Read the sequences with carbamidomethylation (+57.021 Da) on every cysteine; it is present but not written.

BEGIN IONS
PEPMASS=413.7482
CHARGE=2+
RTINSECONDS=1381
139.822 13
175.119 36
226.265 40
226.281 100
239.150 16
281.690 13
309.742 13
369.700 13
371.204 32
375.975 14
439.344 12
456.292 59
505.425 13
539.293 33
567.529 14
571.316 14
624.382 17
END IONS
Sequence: VRDPALR
Assignment confidence: 98%
Modifications: none; Molecular formula: C35H63N13O10; Theoretical neutral mass: 825.4821 Da; Mass error: -0.3 ppm; Share of listed intensity explained: 42%; Cleavages seen: 4 of 6; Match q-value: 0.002; Order not fixed by the main ion series: V1-R2, P4-A5
Peaks accounted for:
175.119 y1
239.150 b2-NH3
371.204 b3
456.292 y4
539.293 b5
571.316 y5

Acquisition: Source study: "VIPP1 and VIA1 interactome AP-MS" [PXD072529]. The study covers Synechocystis sp. PCC 6803 and Chlamydomonas reinhardtii. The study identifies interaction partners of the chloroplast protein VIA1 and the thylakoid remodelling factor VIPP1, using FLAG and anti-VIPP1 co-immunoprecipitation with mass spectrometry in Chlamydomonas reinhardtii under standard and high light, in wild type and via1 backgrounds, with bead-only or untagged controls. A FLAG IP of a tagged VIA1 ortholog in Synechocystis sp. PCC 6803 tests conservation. Experimental condition: extract: co-immunoprecipitation eluate, in-gel trypsin digest. The protease used was trypsin. Fragmentation: HCD.